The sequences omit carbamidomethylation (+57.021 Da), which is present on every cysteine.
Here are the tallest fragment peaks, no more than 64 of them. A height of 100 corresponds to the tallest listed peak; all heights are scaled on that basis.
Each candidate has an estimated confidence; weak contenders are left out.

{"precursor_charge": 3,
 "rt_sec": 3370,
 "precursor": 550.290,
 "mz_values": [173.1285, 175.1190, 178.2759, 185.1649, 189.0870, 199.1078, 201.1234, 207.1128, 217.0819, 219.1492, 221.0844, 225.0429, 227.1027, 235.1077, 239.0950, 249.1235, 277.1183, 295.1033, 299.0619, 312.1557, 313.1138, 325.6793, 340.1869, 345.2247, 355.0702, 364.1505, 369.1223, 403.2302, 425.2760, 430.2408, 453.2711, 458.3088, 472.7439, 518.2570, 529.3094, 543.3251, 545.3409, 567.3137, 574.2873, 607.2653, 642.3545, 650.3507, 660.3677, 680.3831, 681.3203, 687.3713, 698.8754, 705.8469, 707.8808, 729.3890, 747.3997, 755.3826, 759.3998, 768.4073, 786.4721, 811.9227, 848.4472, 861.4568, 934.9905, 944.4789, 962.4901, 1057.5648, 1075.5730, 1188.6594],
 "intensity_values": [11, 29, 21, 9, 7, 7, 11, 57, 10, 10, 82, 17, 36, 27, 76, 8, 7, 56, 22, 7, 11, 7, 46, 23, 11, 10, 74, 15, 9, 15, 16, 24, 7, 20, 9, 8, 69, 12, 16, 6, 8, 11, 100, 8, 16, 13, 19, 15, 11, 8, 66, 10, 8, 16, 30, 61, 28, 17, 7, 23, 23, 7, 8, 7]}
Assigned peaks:
y1 +R	175.1190
y2 +K[Acetyl]	345.2247
y3 +L	458.3088
y4 +S	545.3409
y5 +D	660.3677
y6 +S	747.3997
y7 +T	848.4472
y8 +N	962.4901
y9 +L	1075.5730
y10 +L	1188.6594
y12++ +PE	707.8808
b2 +YA	235.1077
b5 +PEL	574.2873
b6 +L	687.3713
y5-H2O	642.3545
y6-H2O	729.3890
y8-H2O	944.4789
y8-H2O++	472.7439
y9-H2O	1057.5648
y11-H2O++	650.3507
y12-H2O++	698.8754
a2	207.1128
int. SL-CO	173.1285
int. TS	189.0870
int. PE-CO	199.1078
int. SL	201.1234
int. PE	227.1027
int. PEL	340.1869
int. PELL	453.2711
int. PELLN	567.3137
Rank 1: YAPELLNTSDSLK[Acetyl]R, 0.90
Chemical formula: C72H117N19O25; Theoretical neutral mass: 1647.8468 Da; Cleavages seen: 11 of 13; Protein match: DNA replication licensing factor MCM6 (MCM6, P53091); Organism: Saccharomyces cerevisiae; Order taken from the database: Y1-A2, P3-E4

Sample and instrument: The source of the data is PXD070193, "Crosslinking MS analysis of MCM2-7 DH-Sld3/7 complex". The sample was prepared from Saccharomyces cerevisiae. Enzyme used for proteolysis: trypsin. Which instrument? Orbitrap Fusion Lumos.